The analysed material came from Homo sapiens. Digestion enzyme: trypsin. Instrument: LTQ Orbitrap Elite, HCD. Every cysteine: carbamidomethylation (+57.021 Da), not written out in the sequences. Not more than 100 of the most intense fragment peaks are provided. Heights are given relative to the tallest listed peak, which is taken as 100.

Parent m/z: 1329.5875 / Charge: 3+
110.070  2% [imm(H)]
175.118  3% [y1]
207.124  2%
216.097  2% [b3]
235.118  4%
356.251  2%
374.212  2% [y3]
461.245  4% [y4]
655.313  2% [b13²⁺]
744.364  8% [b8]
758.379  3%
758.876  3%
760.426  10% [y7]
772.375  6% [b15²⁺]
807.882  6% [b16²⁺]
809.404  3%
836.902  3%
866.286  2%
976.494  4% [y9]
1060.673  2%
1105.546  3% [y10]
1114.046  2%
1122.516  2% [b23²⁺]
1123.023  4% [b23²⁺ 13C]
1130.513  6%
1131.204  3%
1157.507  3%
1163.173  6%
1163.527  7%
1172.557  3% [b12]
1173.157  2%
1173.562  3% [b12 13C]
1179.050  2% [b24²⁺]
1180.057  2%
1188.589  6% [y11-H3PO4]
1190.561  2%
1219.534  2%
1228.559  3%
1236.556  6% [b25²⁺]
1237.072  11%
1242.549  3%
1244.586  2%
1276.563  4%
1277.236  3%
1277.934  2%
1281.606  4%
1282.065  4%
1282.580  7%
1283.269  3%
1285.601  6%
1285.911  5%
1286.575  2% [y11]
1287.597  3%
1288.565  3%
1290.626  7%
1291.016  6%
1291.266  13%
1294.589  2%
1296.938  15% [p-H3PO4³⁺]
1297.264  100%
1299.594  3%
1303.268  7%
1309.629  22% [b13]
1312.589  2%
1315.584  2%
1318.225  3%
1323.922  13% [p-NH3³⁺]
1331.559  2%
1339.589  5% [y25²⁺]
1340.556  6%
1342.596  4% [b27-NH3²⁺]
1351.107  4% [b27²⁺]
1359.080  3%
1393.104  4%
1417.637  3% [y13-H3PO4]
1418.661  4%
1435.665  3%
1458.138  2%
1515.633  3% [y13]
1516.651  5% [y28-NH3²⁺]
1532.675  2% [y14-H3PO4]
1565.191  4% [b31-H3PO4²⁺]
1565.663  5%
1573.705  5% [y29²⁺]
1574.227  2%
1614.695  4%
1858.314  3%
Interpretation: TGGIGDSRPPSFHPHAGGGSQENLDNDT(ph)ETDSLVSAQR - probable
PTMs: phosphorylation on T28 | Cleavages seen: 17 of 37 | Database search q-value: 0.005